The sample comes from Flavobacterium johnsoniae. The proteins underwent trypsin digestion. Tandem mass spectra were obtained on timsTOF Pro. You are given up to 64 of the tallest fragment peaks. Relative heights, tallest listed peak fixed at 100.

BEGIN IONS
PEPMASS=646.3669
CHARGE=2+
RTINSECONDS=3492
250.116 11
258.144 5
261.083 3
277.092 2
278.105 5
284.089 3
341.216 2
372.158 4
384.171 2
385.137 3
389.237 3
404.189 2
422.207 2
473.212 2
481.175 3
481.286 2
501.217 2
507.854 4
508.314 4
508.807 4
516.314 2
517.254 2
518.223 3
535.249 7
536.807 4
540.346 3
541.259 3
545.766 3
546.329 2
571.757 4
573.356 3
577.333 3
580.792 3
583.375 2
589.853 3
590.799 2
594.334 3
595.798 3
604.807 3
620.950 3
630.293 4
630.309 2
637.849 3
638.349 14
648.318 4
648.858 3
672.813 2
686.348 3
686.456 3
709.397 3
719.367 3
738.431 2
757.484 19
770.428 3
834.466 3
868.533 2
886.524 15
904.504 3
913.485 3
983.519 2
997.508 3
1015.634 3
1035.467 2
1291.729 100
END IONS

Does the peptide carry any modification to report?
None to report.

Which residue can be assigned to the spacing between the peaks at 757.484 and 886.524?
The spacing comes out at 129.040. That corresponds to glutamate (E), residue mass 129.043.

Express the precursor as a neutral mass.
In daltons, 1290.719, from (m/z − 1.00728) × 2.

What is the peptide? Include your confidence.
1. NYKEALALLEK, 99%

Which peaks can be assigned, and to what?
250.12: a2, 258.14: y2-H2O, 261.08: b2-NH3, 389.24: y3, 518.22: b4-NH3, 535.25: b4, 573.36: y5, 637.85: prec-NH3²⁺, 686.46: y6, 719.37: b6, 757.48: y7, 886.52: y8, 1291.73: prec

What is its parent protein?
Ancillary SecYEG translocon subunit/Cell division coordinator CpoB TPR domain-containing protein (BKM63_12280, A0A1J7BRK3), residues 404 to 414; number of other genes with the same peptide: 1.

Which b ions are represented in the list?
b4 and b6.

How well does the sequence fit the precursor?
Calc. m/z 646.3665, error +0.7 ppm.